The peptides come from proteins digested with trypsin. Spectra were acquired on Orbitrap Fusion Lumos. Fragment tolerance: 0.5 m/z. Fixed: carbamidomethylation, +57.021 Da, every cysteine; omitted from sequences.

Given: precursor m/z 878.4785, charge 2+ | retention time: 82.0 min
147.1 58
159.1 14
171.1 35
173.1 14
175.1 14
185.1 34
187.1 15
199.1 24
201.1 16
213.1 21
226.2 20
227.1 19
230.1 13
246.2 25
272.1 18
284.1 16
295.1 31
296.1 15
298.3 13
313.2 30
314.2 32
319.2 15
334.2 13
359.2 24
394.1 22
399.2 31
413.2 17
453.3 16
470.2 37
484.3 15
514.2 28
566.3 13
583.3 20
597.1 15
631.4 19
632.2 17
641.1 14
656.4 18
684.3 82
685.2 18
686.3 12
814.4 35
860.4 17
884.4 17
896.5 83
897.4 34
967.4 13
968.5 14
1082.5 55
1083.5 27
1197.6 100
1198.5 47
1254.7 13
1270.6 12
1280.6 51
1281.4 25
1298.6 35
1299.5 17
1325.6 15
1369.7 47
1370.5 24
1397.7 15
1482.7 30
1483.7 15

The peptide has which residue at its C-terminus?
Lysine [K].

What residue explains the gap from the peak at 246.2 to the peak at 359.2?
Subtraction gives 113.0, which matches the residue mass of leucine or isoleucine (L/I) (113.1).

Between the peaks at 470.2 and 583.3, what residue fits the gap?
The interval measures 113.1 and matches leucine or isoleucine (L/I), residue mass 113.1.

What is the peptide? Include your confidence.
#1 VVDRLTPDADDTVLVK 99%

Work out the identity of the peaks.
b11	1197.6
b8	896.5
b6	684.3
y1	147.1
b10	1082.5
b12-18	1280.6
b11 iso1	1198.5
b4	470.2
b12	1298.6
a2	171.1
b8 iso1	897.4
b3	314.2
b10 iso1	1083.5
y2	246.2
b12-18 iso1	1281.4
b2	199.1
y3	359.2
b5	583.3
b6 iso1	685.2
a6	656.4
b12 iso1	1299.5
y8	860.4
b4-17	453.3
b9(2+)	484.3
b13	1397.7
b9	967.4
b5-17	566.3
a12	1270.6